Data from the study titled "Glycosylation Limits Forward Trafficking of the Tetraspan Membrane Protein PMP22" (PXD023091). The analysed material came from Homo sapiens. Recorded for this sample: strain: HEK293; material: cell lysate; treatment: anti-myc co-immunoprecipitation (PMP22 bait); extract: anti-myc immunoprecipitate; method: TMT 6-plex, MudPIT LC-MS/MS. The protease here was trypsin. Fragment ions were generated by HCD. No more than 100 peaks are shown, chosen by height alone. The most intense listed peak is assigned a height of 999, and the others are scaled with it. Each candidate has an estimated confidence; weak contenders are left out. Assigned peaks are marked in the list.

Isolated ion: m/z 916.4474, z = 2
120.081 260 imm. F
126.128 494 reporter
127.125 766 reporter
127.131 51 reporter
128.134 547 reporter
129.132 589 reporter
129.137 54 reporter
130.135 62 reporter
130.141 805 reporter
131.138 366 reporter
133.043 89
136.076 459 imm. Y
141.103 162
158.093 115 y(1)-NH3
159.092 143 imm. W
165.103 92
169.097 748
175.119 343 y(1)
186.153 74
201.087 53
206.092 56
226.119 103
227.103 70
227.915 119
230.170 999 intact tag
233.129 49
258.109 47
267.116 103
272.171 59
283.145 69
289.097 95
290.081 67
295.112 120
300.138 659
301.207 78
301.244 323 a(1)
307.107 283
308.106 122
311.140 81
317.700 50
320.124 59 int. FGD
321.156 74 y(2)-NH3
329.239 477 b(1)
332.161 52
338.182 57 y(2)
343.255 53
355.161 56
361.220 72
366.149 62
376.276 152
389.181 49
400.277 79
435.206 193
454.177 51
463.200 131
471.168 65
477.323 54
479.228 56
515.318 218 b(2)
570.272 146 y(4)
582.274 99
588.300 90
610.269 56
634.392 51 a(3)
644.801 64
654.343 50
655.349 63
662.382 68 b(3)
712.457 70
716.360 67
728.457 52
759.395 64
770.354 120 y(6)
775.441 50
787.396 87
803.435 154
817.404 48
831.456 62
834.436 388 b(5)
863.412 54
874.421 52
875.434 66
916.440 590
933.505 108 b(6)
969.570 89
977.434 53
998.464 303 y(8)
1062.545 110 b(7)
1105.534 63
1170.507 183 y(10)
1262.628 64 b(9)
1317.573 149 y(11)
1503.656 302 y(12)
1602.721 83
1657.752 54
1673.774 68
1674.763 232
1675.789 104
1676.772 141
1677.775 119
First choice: (tmt)-VWFGDVEAETMYR [0.99]
Elemental formula: C81[13C]4H123N18[15N]O24S | Calculated mass: 1830.8814 Da | Precursor error: -0.6 ppm | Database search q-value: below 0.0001 | Precursor neutral mass: 1830.880 Da | Order not fixed by the main ion series: G4-D5, A8-E9, T10-M11